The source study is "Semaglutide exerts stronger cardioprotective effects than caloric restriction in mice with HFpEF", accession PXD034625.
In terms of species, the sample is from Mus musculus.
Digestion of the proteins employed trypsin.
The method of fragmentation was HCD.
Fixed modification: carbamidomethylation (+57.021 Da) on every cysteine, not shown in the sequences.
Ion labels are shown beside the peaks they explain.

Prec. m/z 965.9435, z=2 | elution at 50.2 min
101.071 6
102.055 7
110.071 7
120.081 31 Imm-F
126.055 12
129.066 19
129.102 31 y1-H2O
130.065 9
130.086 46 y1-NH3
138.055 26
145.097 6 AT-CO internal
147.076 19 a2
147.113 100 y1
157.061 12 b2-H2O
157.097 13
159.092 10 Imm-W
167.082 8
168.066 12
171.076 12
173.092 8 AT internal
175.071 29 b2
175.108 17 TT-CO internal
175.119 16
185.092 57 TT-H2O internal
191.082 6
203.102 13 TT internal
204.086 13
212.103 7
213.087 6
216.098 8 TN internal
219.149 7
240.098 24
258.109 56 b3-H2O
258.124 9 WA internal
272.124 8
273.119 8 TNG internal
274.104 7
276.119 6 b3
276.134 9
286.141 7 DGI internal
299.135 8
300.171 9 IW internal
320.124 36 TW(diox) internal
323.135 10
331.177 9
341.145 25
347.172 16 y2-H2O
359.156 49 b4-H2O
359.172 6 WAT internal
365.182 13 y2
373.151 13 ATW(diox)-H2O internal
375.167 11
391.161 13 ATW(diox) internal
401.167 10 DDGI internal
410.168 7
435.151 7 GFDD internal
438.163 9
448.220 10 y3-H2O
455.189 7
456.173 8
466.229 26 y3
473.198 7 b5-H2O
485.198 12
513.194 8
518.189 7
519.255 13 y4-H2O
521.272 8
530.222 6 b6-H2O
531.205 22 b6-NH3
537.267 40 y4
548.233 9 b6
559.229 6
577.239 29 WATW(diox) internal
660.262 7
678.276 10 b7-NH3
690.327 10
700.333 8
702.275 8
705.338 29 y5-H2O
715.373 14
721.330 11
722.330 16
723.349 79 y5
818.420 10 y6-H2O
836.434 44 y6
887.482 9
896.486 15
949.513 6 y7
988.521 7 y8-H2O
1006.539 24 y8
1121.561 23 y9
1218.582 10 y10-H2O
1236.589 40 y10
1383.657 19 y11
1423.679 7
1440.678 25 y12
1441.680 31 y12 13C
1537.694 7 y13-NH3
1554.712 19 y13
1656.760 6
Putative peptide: SSTTNGFDDGIIWATW(diox)K
Match confidence: good
Elemental formula: C86H123N21O30; Mass error: -1.0 ppm; Explained intensity: 71%; From protein: Fibrinogen gamma chain (Fgg, Q8VCM7); Residues: 382-398; Species: Mus musculus; Neutral mass: 1929.872 Da; Residues whose order the peaks leave open: none